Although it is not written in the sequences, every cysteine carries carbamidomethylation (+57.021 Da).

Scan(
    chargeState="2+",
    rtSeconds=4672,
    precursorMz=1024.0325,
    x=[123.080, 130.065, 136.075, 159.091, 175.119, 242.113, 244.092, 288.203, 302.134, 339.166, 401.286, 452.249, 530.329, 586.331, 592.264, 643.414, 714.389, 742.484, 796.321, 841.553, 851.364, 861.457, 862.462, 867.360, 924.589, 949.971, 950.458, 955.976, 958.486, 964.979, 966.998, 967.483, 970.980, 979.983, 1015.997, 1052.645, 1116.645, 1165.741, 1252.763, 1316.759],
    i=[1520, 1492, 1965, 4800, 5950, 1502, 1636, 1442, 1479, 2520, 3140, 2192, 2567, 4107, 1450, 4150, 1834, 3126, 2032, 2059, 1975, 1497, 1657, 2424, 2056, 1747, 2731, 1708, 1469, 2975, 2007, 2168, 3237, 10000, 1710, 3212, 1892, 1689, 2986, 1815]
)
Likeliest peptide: VSDWNESLQM[Oxidation]VVLELIR - 0.99
Modified residues: oxidation on M10
Monoisotopic mass: 2046.0456 Da
Precursor mass error: +2.4 ppm
Bonds covered: 10 of 16
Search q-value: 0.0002
Measured neutral mass: 2046.050 Da
Fragment annotation:
ion	m/z
W immonium	159.091
y1	175.119
y2	288.203
b3	302.134
y3	401.286
y4	530.329
y5	643.414
y6	742.484
y7	841.553
y8-CH4SO	924.589
y9-CH4SO	1052.645
y9	1116.645
y11-CH4SO	1252.763
y11	1316.759

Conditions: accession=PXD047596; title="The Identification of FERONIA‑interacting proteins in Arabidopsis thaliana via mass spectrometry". Species sampled: Arabidopsis thaliana. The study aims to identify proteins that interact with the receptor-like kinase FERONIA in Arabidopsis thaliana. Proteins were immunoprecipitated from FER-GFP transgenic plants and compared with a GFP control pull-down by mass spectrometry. Proteins were cut into peptides with trypsin. Instrument: Q Exactive HF-X; fragmentation: HCD.